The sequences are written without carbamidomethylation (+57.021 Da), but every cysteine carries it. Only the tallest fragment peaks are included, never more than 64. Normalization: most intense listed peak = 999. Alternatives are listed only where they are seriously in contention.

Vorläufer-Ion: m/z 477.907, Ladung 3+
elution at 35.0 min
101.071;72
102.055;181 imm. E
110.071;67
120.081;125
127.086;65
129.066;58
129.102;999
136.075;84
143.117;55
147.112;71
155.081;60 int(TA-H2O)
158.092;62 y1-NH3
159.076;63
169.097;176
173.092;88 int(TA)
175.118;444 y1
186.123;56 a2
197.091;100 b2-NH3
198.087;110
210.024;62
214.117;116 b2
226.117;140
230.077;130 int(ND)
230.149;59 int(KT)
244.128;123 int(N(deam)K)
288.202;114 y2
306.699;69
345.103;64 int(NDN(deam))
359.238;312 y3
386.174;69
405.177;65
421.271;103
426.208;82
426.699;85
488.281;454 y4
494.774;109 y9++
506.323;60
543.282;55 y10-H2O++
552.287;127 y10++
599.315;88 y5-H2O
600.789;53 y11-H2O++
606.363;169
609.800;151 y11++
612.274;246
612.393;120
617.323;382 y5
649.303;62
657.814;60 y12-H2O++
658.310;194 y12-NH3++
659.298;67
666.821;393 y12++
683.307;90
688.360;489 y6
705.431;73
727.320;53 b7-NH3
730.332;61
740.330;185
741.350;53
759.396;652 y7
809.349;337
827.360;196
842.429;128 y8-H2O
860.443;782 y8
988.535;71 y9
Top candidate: VNDN(deam)KTAAEEALR [very high, 99%]
Modifications: deamidation on N4 | Explained intensity: 59% | Backbone bonds with an ion: 12 of 12 | Protein: Laminin subunit gamma-1 (LAMC1, P11047) | Protein positions: 1377-1389 | Protein's organism: Homo sapiens | Precursor neutral mass: 1430.699 Da

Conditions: The sample derives from Homo sapiens. Recorded for this sample: material: lung tissue; clinical group: lung adenocarcinoma tumor; method: nanoLC-MS/MS, Q Exactive Plus, data-dependent, label-free. Proteolytic enzyme: trypsin. Ion dissociation was performed by HCD.